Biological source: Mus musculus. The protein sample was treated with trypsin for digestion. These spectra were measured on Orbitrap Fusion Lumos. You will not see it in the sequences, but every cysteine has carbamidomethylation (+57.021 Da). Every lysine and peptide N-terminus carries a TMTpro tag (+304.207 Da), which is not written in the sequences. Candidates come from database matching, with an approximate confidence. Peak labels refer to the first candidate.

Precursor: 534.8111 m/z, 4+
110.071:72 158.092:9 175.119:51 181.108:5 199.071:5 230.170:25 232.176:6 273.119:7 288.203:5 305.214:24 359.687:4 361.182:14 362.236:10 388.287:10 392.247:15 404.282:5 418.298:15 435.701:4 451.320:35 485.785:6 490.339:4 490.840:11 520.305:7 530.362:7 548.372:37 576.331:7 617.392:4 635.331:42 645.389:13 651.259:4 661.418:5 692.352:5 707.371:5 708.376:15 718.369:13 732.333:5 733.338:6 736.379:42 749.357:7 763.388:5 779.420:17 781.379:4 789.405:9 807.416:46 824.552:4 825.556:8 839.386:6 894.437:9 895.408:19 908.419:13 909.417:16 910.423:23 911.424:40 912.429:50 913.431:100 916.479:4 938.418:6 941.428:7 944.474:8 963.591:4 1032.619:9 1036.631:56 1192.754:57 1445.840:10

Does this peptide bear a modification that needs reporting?
None.

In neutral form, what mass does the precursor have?
2135.215 Da, where the mass equals 4 times (m/z − 1.00728).

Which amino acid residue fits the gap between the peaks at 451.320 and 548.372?
Spacing 97.052 -> proline (P), residue mass 97.053.

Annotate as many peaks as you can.
451.320 → y1
548.372 → y2
490.840 → y3(2+)
1192.754 → y5
392.247 → b1
520.305 → b2
635.331 → b3
736.379 → b4
807.416 → b5
944.474 → b6
530.362 → y2-18
718.369 → b4-18
789.405 → b5-18
779.420 → a5
916.479 → a6
645.389 → internal PDK
110.071 → H immonium
305.214 → whole tag

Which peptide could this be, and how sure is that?
1) SQDTAHPDKPK, probability 99%